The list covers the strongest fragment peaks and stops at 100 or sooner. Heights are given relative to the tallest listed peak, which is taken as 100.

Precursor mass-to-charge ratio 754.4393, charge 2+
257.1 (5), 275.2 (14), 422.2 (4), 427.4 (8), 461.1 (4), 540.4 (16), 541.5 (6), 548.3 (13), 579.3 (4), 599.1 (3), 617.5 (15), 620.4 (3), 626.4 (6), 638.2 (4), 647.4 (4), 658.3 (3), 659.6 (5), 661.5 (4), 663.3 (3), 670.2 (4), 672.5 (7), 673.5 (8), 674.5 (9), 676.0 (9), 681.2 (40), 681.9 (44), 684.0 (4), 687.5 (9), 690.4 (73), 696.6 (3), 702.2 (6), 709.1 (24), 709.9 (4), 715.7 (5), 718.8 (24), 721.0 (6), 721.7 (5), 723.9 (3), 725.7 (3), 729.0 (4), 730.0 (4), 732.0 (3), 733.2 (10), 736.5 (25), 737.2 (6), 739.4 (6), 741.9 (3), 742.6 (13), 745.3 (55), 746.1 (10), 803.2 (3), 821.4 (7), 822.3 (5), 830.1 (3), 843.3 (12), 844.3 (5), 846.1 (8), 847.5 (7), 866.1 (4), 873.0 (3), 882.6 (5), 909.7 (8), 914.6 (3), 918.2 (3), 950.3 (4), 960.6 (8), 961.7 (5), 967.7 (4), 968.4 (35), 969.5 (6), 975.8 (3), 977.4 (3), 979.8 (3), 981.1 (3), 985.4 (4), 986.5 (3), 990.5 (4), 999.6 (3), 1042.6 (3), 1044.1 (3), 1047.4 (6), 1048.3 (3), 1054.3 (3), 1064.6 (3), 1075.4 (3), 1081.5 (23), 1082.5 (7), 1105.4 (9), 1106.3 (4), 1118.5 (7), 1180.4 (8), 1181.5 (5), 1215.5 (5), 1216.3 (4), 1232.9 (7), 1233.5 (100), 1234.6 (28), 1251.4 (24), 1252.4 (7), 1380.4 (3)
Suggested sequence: KKAVIFC(cam)LSADKK
Probability correct: 0.99
Chemical formula: C68H118N18O18S | Error: +3.2 ppm | Bonds covered: 11 of 12 | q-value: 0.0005 | Protein's organism: Homo sapiens | Precursor neutral mass: 1506.864 Da
Peaks accounted for:
275.2,y2
427.4,b4
461.1,y4
540.4,b5
541.5,b5 13C
548.3,y5
617.5,b11++ or y11-H2O++
681.2,b12++ or y12-H2O++
687.5,b6
690.4,y12++
745.3,parent-H2O++
803.2,y7-H2O
821.4,y7
847.5,b7
960.6,b8
961.7,b8 13C
968.4,y8
969.5,y8 13C
1081.5,y9
1082.5,y9 13C
1118.5,b10
1180.4,y10
1181.5,y10 13C
1215.5,b11-H2O
1216.3,b11-H2O 13C
1233.5,b11
1234.6,b11 13C
1251.4,y11
1252.4,y11 13C

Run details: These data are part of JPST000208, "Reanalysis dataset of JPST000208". The analysed material came from Homo sapiens. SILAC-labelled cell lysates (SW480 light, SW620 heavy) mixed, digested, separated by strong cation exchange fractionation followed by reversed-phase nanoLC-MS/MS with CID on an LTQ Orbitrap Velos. Recorded for this sample: material: cultured cells; health: colorectal cancer; mixed cell lines: SW480 (non-metastatic) and SW620 (metastatic). The protease used was trypsin. Instrument: LTQ Orbitrap Velos. Fragment masses are of low resolution, good to about 0.5 m/z.